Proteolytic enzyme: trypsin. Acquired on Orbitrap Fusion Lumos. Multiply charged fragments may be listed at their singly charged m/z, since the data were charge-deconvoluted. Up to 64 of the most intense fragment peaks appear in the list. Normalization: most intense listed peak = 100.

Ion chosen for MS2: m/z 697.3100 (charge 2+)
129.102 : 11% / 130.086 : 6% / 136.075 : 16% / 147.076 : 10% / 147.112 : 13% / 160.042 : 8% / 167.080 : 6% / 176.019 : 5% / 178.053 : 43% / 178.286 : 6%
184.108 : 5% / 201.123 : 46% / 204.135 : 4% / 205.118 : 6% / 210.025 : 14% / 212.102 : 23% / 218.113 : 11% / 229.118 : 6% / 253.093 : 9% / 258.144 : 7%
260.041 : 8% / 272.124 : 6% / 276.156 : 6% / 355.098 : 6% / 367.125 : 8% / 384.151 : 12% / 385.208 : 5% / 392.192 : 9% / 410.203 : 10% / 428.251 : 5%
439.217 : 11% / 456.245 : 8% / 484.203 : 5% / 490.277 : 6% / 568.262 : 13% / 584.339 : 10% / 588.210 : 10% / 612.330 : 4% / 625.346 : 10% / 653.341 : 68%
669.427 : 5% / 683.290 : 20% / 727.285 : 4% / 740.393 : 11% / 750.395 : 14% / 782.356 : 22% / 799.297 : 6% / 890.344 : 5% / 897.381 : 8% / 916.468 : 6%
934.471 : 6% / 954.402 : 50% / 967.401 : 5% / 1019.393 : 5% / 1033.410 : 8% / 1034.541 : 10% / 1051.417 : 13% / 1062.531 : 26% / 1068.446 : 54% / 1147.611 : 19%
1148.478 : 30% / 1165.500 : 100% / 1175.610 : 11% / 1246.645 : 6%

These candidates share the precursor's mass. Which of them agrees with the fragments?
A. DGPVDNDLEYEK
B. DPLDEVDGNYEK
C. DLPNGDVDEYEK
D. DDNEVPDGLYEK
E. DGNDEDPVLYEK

Candidate C. b and y ions matched to peaks: 5 for A, 4 for B, 11 for C, 3 for D and 3 for E.

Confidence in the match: 99%
Peak annotations:
147.112  y1
276.156  y2
439.217  y3
568.262  y4
683.290  y5
782.356  y6
897.381  y7
954.402  y8
1068.446  y9
1165.500  y10
229.118  b2
129.102  y1-H2O
130.086  y1-NH3
258.144  y2-H2O
1051.417  y9-NH3
1148.478  y10-NH3
201.123  a2
184.108  internal PN-CO
212.102  internal PN
272.124  internal GDV
384.151  internal PNGD
136.075  Y immonium